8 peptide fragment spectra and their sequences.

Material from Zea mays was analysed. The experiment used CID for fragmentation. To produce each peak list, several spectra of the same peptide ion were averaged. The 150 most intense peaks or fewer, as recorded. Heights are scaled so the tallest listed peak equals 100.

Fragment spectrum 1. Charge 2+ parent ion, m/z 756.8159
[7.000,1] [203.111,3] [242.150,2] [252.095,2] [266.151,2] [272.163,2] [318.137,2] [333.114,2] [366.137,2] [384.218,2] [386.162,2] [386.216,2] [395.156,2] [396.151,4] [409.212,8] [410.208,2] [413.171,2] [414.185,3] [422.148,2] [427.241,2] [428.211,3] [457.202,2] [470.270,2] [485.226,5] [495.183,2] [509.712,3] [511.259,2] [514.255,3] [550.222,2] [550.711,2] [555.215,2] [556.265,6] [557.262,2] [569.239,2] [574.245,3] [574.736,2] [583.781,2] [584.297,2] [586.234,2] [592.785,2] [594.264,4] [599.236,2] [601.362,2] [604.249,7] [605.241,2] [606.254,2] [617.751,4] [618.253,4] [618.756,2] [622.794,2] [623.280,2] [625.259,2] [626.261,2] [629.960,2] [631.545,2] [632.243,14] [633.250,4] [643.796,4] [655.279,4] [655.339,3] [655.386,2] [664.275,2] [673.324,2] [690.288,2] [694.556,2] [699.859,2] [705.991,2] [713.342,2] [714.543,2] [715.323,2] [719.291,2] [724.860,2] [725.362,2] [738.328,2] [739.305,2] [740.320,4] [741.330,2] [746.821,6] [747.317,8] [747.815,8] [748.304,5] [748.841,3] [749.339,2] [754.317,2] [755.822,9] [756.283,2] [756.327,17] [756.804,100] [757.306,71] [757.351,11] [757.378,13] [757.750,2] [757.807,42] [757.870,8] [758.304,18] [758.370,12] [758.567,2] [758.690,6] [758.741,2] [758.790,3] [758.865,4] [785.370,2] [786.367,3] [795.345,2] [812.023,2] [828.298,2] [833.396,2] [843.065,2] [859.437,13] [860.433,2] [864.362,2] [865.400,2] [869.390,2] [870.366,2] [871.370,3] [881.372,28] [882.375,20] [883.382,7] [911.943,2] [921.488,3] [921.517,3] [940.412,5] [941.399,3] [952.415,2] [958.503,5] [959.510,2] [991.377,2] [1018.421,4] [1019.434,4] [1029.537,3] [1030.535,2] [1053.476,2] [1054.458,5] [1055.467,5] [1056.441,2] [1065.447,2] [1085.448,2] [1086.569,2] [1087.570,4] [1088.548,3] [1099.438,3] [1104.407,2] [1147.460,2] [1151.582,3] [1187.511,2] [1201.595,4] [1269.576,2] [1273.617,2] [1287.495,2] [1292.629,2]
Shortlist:
1) FMSEHPEMDFSR	confident
Peak assignments: 409.212 y3+ | 655.279 y5+ | 881.372 y7+ | 1018.421 y8+ | 509.712 y8++ | 1147.460 y9+ | 574.245 y9++ | 617.751 y10++ | 366.137 b3+ | 495.183 b4+ | 632.243 b5+ | 1104.407 b9+ | 864.362 y7-NH3+ | 604.249 a5+ | 748.304 parent-NH3++ | 756.804 parent++ | 410.208 y3+ isotope | 574.736 y9++ isotope | 618.253 y10++ isotope | 618.756 y10++ 2nd isotope | 633.250 b5+ isotope | 757.306 parent++ isotope | 882.375 y7+ isotope | 883.382 y7+ 2nd isotope | 1019.434 y8+ isotope

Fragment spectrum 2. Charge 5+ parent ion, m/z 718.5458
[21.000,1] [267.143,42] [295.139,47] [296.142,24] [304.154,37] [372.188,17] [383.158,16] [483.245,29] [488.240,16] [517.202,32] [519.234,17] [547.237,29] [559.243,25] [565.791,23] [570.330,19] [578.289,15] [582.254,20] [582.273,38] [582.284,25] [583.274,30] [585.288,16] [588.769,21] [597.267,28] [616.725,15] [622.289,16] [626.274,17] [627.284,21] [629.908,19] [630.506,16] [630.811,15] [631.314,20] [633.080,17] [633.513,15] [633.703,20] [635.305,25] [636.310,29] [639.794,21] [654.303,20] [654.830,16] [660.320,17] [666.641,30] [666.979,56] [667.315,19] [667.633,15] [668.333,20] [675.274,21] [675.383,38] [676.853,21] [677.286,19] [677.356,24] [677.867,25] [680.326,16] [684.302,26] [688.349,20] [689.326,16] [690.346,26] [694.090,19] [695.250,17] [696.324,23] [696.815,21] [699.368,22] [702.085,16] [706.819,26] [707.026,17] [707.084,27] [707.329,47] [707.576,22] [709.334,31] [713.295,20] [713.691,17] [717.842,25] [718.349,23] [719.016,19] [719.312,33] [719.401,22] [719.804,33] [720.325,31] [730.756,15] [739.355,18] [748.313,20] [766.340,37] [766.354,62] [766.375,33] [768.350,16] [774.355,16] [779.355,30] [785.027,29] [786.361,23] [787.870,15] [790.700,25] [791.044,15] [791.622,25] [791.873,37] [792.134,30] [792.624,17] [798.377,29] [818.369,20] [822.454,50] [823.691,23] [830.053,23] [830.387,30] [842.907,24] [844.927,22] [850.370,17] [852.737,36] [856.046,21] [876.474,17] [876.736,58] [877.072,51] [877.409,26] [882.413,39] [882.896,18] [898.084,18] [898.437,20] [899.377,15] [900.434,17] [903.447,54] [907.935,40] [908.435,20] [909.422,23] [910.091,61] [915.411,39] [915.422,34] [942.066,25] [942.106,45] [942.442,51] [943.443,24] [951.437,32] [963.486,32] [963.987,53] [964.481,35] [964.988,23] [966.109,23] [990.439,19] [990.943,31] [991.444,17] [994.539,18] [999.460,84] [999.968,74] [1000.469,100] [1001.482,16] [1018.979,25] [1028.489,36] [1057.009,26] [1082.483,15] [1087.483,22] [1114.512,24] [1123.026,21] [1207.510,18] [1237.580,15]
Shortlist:
1) FFMPTAAPVAADQMIPHQAAEIHSETIHQDER	fairly confident
Peak assignments: 304.154 y2+ | 547.237 y4+ | 684.302 y5+ | 898.437 y7+ | 1114.512 y9+ | 372.188 y9+++ | 626.274 y10++ | 818.369 y14++ | 882.413 y15++ | 999.460 y17++ | 666.641 y17+++ | 790.700 y20+++ | 852.737 y22+++ | 909.422 y24+++ | 295.139 b2+ | 766.354 b7+ | 779.355 y6-H2O+ | 774.355 y13-NH3++ | 990.439 y17-H2O++ | 990.943 y17-NH3++ | 677.286 b6-H2O+ | 748.313 b7-H2O+ | 267.143 a2+ | 582.284 internal PVAADQ | 666.979 y17+++ isotope | 667.315 y17+++ 2nd isotope | 791.044 y20+++ isotope | 991.444 y17-NH3++ isotope | 999.968 y17++ isotope | 1000.469 y17++ 2nd isotope

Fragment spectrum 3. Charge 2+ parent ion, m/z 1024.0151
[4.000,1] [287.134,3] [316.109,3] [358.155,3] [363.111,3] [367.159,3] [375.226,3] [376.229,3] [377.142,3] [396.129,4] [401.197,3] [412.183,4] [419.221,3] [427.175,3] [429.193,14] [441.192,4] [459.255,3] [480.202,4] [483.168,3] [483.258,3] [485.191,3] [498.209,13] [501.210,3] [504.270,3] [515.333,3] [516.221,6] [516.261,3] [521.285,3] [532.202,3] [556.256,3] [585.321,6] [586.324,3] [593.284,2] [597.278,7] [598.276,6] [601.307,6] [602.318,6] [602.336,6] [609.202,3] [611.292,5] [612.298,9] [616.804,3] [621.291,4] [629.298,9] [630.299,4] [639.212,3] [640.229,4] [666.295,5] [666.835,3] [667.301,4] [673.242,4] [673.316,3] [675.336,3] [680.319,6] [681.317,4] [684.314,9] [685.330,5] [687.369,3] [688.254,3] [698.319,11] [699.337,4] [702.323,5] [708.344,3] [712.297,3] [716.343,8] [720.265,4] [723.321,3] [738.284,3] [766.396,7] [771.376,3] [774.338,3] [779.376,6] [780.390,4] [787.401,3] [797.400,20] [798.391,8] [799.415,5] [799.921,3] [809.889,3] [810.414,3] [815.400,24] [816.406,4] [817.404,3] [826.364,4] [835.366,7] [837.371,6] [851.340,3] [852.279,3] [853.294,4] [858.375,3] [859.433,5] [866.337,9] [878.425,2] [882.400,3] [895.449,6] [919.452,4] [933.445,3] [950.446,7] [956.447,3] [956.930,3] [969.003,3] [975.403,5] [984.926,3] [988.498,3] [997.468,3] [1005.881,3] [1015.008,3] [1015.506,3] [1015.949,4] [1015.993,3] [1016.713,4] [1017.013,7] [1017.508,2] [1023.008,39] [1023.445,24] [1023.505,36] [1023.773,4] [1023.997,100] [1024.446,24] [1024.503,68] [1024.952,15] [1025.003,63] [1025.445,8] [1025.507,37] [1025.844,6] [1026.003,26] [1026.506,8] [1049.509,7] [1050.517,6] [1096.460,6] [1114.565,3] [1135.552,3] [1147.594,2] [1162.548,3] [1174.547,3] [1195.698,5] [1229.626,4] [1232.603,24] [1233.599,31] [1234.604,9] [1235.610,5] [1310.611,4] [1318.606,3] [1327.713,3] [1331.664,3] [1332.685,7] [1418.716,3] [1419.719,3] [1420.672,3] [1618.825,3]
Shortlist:
1) EEGISLSVPFEEQNLIDK	confident
Peak assignments: 375.226 y3+ | 602.336 y5+ | 859.433 y7+ | 988.498 y8+ | 1135.552 y9+ | 1232.603 y10+ | 616.804 y10++ | 1331.664 y11+ | 1418.716 y12+ | 766.396 y13++ | 1618.825 y14+ | 809.889 y14++ | 316.109 b3+ | 429.193 b4+ | 516.221 b5+ | 629.298 b6+ | 716.343 b7+ | 815.400 b8+ | 585.321 y5-NH3+ | 950.446 y17-H2O++ | 498.209 b5-H2O+ | 611.292 b6-H2O+ | 698.319 b7-H2O+ | 797.400 b8-H2O+ | 401.197 a4+ | 601.307 a6+ | 787.401 a8+ | 1015.008 parent-H2O++ | 1023.997 parent++ | 586.324 y5-NH3+ isotope | 630.299 b6+ isotope | 798.391 b8-H2O+ isotope | 816.406 b8+ isotope | 817.404 b8+ 2nd isotope | 1015.506 parent-H2O++ isotope | 1015.993 parent-H2O++ 2nd isotope | 1024.503 parent++ isotope | 1025.003 parent++ 2nd isotope | 1025.507 parent++ 3rd isotope | 1233.599 y10+ isotope | 1234.604 y10+ 2nd isotope | 1235.610 y10+ 3rd isotope | 1419.719 y12+ isotope

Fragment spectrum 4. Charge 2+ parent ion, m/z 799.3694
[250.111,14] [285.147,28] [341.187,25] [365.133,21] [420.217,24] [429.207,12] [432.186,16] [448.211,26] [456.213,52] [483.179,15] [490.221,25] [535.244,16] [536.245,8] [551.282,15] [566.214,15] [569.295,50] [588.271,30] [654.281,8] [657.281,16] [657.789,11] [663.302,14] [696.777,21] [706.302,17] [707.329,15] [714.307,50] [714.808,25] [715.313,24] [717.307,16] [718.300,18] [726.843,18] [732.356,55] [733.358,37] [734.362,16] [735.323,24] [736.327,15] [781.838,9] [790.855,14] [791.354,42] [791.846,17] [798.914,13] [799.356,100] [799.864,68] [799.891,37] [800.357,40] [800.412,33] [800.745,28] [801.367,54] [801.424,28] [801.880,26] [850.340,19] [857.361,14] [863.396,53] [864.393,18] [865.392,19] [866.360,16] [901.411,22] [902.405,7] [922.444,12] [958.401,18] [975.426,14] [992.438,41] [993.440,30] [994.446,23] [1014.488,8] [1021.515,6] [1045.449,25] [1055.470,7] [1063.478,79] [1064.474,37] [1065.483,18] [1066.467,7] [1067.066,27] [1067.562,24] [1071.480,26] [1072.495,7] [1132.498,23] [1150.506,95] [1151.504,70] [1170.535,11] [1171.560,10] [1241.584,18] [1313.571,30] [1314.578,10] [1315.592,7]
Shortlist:
1) GINYSAEMYLN[Deamidated]GHK	confident
Peak assignments: 341.187 y3+ | 456.213 y4+ | 569.295 y5+ | 732.356 y6+ | 863.396 y7+ | 992.438 y8+ | 1063.478 y9+ | 1150.506 y10+ | 1313.571 y11+ | 657.281 y11++ | 714.307 y12++ | 285.147 b3+ | 448.211 b4+ | 535.244 b5+ | 735.323 b7+ | 866.360 b8+ | 1045.449 y9-H2O+ | 1132.498 y10-H2O+ | 588.271 b6-H2O+ | 717.307 b7-H2O+ | 718.300 b7-NH3+ | 420.217 a4+ | 707.329 a7+ | 790.855 parent-NH3++ | 799.356 parent++ | 536.245 b5+ isotope | 657.789 y11++ isotope | 714.808 y12++ isotope | 715.313 y12++ 2nd isotope | 733.358 y6+ isotope | 734.362 y6+ 2nd isotope | 736.327 b7+ isotope | 799.864 parent++ isotope | 800.357 parent++ 2nd isotope | 864.393 y7+ isotope | 865.392 y7+ 2nd isotope | 993.440 y8+ isotope | 994.446 y8+ 2nd isotope | 1064.474 y9+ isotope | 1065.483 y9+ 2nd isotope | 1151.504 y10+ isotope | 1314.578 y11+ isotope | 1315.592 y11+ 2nd isotope

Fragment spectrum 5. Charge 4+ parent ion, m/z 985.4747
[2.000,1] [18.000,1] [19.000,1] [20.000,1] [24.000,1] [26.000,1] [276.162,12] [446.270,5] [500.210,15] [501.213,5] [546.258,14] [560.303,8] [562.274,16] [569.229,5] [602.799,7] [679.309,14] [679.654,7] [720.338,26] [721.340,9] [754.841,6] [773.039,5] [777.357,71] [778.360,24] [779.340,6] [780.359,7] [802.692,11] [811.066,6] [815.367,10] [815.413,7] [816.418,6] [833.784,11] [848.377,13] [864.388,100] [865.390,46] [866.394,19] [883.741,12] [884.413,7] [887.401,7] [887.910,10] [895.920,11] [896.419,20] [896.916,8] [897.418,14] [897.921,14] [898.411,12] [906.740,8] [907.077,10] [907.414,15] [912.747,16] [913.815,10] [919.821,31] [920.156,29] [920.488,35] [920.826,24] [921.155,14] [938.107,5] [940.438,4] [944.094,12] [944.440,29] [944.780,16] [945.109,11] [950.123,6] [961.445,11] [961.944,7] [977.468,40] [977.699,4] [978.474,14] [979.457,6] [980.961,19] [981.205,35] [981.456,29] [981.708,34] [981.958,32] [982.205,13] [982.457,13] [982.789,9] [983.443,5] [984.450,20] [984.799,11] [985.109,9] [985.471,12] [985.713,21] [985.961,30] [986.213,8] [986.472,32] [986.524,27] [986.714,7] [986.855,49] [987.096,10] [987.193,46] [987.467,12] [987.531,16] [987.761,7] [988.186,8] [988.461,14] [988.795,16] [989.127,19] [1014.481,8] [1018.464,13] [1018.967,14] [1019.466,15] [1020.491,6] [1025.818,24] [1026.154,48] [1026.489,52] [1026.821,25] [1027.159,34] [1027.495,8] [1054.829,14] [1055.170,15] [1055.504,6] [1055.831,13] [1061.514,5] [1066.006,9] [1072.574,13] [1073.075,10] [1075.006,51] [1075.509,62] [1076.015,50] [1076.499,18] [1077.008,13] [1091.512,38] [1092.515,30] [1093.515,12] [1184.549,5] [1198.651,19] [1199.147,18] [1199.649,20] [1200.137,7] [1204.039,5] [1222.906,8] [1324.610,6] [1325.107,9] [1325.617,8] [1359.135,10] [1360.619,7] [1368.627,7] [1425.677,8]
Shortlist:
1) EVAMGAC[Carbamidomethyl]HSLTHLTWVQNLPC[Carbamidomethyl]LESLNLSGC[Carbamidomethyl]NGLTR	fairly confident
Peak assignments: 276.162 y2+ | 446.270 y4+ | 560.303 y5+ | 720.338 y6+ | 777.357 y7+ | 864.388 y8+ | 977.468 y9+ | 1091.512 y10+ | 546.258 y10++ | 602.799 y11++ | 895.920 y16++ | 754.841 b14++ | 961.445 b17++ | 1018.464 b18++ | 679.309 b18+++ | 1075.006 b19++ | 802.692 b21+++ | 1324.610 b23++ | 950.123 b25+++ | 1025.818 b27+++ | 1054.829 b28+++ | 887.401 y16-NH3++ | 1066.006 b19-H2O++ | 1359.135 b24-H2O++ | 980.961 parent-H2O++++ | 981.205 parent-NH3++++ | 985.471 parent++++ | 500.210 internal PC[Carbamidomethyl]LE | 501.213 internal PC[Carbamidomethyl]LE isotope | 679.654 b18+++ isotope | 721.340 y6+ isotope | 778.360 y7+ isotope | 865.390 y8+ isotope | 866.394 y8+ 2nd isotope | 887.910 y16-NH3++ isotope | 896.419 y16++ isotope | 896.916 y16++ 2nd isotope | 897.418 y16++ 3rd isotope | 961.944 b17++ isotope | 978.474 y9+ isotope | 981.456 parent-NH3++++ isotope | 981.708 parent-NH3++++ 2nd isotope | 981.958 parent-NH3++++ 3rd isotope | 985.713 parent++++ isotope | 985.961 parent++++ 2nd isotope | 986.213 parent++++ 3rd isotope | 1018.967 b18++ isotope | 1019.466 b18++ 2nd isotope | 1026.154 b27+++ isotope | 1026.489 b27+++ 2nd isotope | 1026.821 b27+++ 3rd isotope | 1055.170 b28+++ isotope | 1055.504 b28+++ 2nd isotope | 1055.831 b28+++ 3rd isotope | 1075.509 b19++ isotope | 1076.015 b19++ 2nd isotope | 1076.499 b19++ 3rd isotope | 1092.515 y10+ isotope | 1093.515 y10+ 2nd isotope | 1325.107 b23++ isotope | 1325.617 b23++ 2nd isotope

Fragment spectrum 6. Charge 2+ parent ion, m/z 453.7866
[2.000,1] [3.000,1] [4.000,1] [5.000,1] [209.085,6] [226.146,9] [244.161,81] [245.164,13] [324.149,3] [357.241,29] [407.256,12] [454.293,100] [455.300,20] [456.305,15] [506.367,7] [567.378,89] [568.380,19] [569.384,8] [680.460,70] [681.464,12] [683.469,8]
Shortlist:
1) EPILPLPK	confident
Peak assignments: 244.161 y2+ | 357.241 y3+ | 567.378 y5+ | 680.460 y6+ | 209.085 b2-H2O+ | 245.164 y2+ isotope | 568.380 y5+ isotope | 569.384 y5+ 2nd isotope | 681.464 y6+ isotope

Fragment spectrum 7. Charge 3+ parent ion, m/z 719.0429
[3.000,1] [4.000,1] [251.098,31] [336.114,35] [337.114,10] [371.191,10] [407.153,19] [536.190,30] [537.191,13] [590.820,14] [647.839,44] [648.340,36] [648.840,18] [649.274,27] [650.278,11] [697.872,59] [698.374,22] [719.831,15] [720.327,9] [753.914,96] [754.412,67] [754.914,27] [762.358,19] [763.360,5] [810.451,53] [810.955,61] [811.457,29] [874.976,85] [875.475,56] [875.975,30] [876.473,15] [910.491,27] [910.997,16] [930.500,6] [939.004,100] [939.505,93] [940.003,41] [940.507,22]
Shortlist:
1) DYGAELLVNGEIVQRPPER	fairly confident
Peak assignments: 590.820 y10++ | 647.839 y11++ | 753.914 y13++ | 810.451 y14++ | 874.976 y15++ | 910.491 y16++ | 939.004 y17++ | 336.114 b3+ | 407.153 b4+ | 536.190 b5+ | 649.274 b6+ | 762.358 b7+ | 930.500 y17-NH3++ | 251.098 a2+ | 371.191 internal GAEL | 337.114 b3+ isotope | 537.191 b5+ isotope | 648.340 y11++ isotope | 648.840 y11++ 2nd isotope | 650.278 b6+ isotope | 754.412 y13++ isotope | 754.914 y13++ 2nd isotope | 763.360 b7+ isotope | 810.955 y14++ isotope | 811.457 y14++ 2nd isotope | 875.475 y15++ isotope | 875.975 y15++ 2nd isotope | 876.473 y15++ 3rd isotope | 910.997 y16++ isotope | 939.505 y17++ isotope | 940.003 y17++ 2nd isotope | 940.507 y17++ 3rd isotope

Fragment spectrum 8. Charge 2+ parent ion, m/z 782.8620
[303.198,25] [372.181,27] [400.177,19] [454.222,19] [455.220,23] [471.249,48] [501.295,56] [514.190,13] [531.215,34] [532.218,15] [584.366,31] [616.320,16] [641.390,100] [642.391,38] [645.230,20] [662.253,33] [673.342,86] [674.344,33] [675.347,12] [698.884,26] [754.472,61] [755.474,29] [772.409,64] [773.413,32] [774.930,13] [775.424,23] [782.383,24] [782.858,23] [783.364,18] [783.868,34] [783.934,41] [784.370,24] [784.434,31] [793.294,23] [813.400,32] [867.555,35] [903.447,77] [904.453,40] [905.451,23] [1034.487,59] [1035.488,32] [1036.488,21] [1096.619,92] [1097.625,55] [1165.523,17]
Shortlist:
1) GDINMMMVGDPSVAK	confident
Peak assignments: 501.295 y5+ | 616.320 y6+ | 673.342 y7+ | 772.409 y8+ | 903.447 y9+ | 1034.487 y10+ | 1165.523 y11+ | 400.177 b4+ | 531.215 b5+ | 662.253 b6+ | 793.294 b7+ | 514.190 b5-NH3+ | 645.230 b6-NH3+ | 372.181 a4+ | 782.858 parent++ | 532.218 b5+ isotope | 674.344 y7+ isotope | 675.347 y7+ 2nd isotope | 773.413 y8+ isotope | 783.364 parent++ isotope | 783.868 parent++ 2nd isotope | 784.370 parent++ 3rd isotope | 904.453 y9+ isotope | 905.451 y9+ 2nd isotope | 1035.488 y10+ isotope | 1036.488 y10+ 2nd isotope